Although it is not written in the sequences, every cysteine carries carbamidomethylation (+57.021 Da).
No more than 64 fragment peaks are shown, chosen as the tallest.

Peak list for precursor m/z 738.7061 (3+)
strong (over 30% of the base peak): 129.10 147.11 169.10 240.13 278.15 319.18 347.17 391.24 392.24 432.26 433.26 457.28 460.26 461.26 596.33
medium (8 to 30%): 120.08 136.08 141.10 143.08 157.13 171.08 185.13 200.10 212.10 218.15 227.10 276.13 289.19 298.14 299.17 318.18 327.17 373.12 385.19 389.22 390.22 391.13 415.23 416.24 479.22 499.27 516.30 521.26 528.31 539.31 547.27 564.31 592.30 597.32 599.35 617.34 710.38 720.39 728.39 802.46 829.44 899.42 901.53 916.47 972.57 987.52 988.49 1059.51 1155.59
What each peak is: no ion series assigned
Possible sequences: unidentified

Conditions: The analysed material came from Neurospora crassa. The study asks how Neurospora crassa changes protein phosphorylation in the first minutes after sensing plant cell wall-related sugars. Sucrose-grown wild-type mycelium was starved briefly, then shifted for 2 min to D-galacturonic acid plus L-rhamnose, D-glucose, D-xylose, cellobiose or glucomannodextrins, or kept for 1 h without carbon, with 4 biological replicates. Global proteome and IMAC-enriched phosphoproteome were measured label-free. Experimental condition: strain: FGSC 2489; genotype: wild type; medium: Vogel's salts, pre-grown on 2% sucrose; treatment: glucomannodextrins; dose: 2 mM; time: 2 minute. Peptides were generated by digestion with trypsin. MS used: Q Exactive.